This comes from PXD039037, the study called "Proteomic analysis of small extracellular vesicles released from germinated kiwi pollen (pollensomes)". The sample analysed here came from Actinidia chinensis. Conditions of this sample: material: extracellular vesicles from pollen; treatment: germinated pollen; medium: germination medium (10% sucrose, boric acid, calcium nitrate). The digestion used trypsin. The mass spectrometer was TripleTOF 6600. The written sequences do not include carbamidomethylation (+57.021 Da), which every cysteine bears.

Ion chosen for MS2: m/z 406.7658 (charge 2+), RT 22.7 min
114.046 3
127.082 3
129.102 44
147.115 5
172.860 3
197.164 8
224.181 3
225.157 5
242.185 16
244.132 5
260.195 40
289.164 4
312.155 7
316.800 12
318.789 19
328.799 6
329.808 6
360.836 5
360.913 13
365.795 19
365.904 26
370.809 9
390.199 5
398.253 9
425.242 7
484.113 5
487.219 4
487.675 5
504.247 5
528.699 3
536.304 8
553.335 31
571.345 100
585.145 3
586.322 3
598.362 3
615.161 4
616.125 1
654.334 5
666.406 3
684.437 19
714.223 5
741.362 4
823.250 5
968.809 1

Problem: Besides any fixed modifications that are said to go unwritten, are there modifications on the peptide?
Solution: No, nothing to report.

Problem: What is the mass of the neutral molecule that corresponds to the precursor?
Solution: 811.517 Da, i.e. (m/z − 1.00728) × 2.

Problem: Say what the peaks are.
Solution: 147.115 is y1 +K; 260.195 is y2 +L; 571.345 is y5 +PVD; 684.437 is y6 +L; 242.185 is b2 +KL; 553.335 is b5 +PVD; 666.406 is b6 +L; 129.102 is y1-H2O; 225.157 is b2-NH3; 536.304 is b5-NH3; 398.253 is precursor-NH3^2+; 312.155 is PVD internal; 425.242 is LPVD internal

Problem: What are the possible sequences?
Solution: KLPVDLK
How sure: 90%
Also possible: none

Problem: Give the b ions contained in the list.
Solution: b2, b5 and b6.

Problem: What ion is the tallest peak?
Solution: The m/z 571.345 peak is y5, meaning the last 5 residues (PVDLK), charge 1+.